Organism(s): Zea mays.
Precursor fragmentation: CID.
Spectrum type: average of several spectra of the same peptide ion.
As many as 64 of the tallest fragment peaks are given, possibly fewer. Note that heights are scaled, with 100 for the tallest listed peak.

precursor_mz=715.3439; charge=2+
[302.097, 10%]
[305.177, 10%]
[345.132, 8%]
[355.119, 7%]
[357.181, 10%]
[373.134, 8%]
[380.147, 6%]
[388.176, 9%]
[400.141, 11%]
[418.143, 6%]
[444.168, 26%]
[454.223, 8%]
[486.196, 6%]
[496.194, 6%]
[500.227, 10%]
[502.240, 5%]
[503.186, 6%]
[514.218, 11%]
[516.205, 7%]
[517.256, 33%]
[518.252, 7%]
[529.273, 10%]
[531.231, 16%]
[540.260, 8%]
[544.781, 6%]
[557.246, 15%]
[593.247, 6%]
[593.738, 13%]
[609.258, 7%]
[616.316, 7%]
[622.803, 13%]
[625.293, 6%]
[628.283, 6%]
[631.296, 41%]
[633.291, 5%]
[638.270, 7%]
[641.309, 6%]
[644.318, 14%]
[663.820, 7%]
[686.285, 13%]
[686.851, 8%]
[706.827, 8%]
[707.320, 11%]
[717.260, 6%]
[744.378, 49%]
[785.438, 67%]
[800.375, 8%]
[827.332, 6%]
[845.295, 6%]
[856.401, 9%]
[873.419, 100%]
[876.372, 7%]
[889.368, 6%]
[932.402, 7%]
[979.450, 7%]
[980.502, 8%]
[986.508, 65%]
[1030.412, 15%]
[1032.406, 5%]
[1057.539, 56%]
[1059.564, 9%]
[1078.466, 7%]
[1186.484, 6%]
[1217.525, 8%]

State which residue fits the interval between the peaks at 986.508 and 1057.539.
A gap of 71.031 fits alanine (A), residue mass 71.037.

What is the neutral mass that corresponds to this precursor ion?
In daltons, 1428.673, from (m/z − 1.00728) × 2.

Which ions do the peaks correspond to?
y3: 305.177
y5: 517.256
y6: 631.296
y7: 744.378
y8: 873.419
y9: 986.508
y10: 1057.539
y10(2+): 529.273
b3: 302.097
b4: 373.134
b5: 444.168
b6: 557.246
b7: 686.285
y5-NH3: 500.227
y8-NH3: 856.401
b4-H2O: 355.119
a4: 345.132
parent-NH3(2+): 706.827
EINP internal: 454.223
y5 M+1: 518.252
parent-NH3(2+) M+1: 707.320

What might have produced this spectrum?
1) DAN[Deamidated]AALEINPDSAK | 99%

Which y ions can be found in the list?
y3, y5, y6, y7, y8, y9 and y10.

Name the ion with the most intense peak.
The ion observed at m/z 873.419 is y8. It represents the last 8 residues (EINPDSAK), charge 1+.

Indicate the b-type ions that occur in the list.
b3, b4, b5, b6 and b7.

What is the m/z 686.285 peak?
The identity of the m/z 686.285 peak is b7: the first 7 residues (DANAALE), charge 1+.